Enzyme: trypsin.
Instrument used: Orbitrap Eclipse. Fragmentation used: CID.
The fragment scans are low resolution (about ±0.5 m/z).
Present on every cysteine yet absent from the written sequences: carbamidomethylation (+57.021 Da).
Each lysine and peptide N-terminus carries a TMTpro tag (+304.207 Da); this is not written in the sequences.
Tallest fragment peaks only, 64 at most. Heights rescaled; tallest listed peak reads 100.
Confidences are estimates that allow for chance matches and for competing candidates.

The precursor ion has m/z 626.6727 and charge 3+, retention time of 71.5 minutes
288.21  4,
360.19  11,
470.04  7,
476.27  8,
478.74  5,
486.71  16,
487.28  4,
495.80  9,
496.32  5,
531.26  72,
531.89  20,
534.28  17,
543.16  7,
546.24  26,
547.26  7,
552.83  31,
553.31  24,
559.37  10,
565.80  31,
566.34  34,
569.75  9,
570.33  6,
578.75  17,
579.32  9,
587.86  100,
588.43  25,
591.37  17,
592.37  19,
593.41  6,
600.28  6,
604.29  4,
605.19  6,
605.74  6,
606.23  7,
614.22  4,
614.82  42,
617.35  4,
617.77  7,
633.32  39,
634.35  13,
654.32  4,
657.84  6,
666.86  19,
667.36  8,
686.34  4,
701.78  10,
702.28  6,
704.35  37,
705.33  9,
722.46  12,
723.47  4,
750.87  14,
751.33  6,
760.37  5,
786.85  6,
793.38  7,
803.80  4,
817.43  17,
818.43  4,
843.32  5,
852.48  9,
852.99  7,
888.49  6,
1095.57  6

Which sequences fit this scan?
STVPATEAIASWNAR 99%

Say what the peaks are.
[(587.86, "b9^2"), (531.26, "b8^2"), (633.32, "y5"), (704.35, "y6"), (546.24, "y4"), (666.86, "b11^2"), (592.37, "b3"), (578.75, "b9-H2O^2"), (817.43, "y7"), (486.71, "b7-H2O^2"), (750.87, "b12-H2O^2"), (634.35, "y5 M+1"), (360.19, "y3"), (495.80, "b7^2"), (705.33, "y6 M+1"), (852.48, "b14^2"), (547.26, "y4 M+1"), (593.41, "b3 M+1"), (657.84, "b11-H2O^2"), (888.49, "y8"), (686.34, "y6-H2O"), (818.43, "y7 M+1")]